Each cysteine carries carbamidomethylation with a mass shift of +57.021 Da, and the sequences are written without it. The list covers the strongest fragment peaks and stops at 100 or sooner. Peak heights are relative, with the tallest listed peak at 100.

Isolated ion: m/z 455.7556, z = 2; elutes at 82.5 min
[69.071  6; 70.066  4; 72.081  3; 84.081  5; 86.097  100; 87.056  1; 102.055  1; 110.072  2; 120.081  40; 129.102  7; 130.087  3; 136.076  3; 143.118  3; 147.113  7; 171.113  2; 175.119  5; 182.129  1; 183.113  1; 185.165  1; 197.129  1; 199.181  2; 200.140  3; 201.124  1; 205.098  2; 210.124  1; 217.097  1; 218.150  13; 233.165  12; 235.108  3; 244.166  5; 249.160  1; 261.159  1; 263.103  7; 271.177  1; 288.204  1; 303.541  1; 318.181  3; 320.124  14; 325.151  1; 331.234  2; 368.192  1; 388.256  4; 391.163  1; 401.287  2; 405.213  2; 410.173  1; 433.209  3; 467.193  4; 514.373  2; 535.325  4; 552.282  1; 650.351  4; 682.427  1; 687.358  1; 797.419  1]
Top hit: IFDFGIAK - 99%
Modified residues: none; Calculated mass: 909.4960 Da; Precursor mass error: +0.7 ppm; Share of listed intensity explained: 81%; Cleavages seen: 7 of 7; Observed mass: 909.497 Da; Order not shown by the fragments: none
Matched peaks: {"147.113": "y1 +K", "218.150": "y2 +A", "331.234": "y3 +I", "388.256": "y4 +G", "535.325": "y5 +F", "650.351": "y6 +D", "797.419": "y7 +F", "261.159": "b2 +IF", "129.102": "y1-H2O", "130.087": "y1-NH3", "200.140": "y2-H2O", "201.124": "y2-NH3", "233.165": "a2", "143.118": "internal GI-CO", "171.113": "internal GI", "205.098": "internal FG", "235.108": "internal FD-CO", "263.103": "internal FD", "318.181": "internal FGI", "320.124": "internal DFG", "410.173": "internal FDF", "433.209": "internal DFGI", "467.193": "internal FDFG", "84.081": "K-NH3 immonium", "86.097": "L/I immonium", "120.081": "F immonium"}

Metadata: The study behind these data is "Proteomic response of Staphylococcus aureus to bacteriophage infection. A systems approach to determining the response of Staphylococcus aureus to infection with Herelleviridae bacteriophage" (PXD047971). The sample under study is from Staphylococcus aureus. Conditions of this sample: strain: SA191REV (sequence type 239); material: cells; medium: LB. The digestion used trypsin. The spectra were recorded on Q Exactive HF.